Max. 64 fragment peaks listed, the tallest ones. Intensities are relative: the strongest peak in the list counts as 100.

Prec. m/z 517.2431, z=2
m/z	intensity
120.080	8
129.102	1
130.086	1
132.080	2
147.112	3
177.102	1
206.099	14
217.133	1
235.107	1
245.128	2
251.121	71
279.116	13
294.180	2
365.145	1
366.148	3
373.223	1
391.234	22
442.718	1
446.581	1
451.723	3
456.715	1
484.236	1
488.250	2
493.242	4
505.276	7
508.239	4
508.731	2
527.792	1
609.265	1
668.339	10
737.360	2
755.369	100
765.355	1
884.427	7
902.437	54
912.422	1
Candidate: MFSYNPFK (0.99)
Error: -2.2 ppm | Bond coverage: 7 of 7 | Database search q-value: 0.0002 | Neutral mass: 1032.472 Da | Order taken from the database: none
Matched peaks:
y1: 147.11
y2: 294.18
y3: 391.23
y4: 505.28
y5: 668.34
y6: 755.37
y7: 902.44
y7²⁺: 451.72
b2: 279.12
b3: 366.15
y1-H2O: 129.10
y1-NH3: 130.09
y3-H2O: 373.22
y4-NH3: 488.25
y6-H2O: 737.36
y7-H2O: 884.43
y7-H2O²⁺: 442.72
a2: 251.12
precursor-H2O²⁺: 508.24
precursor-NH3²⁺: 508.73
internal PF-CO: 217.13
internal FS: 235.11
internal PF: 245.13
internal SYN: 365.15
Imm-F: 120.08

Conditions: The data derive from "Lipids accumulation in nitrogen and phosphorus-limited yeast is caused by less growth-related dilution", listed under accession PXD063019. Species in the dataset: Yarrowia lipolytica and Rhodotorula toruloides. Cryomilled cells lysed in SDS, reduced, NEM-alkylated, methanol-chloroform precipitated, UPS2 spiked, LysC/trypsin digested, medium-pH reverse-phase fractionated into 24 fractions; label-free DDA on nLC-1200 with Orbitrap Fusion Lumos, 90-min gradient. Enzyme: trypsin. Frag. method: HCD.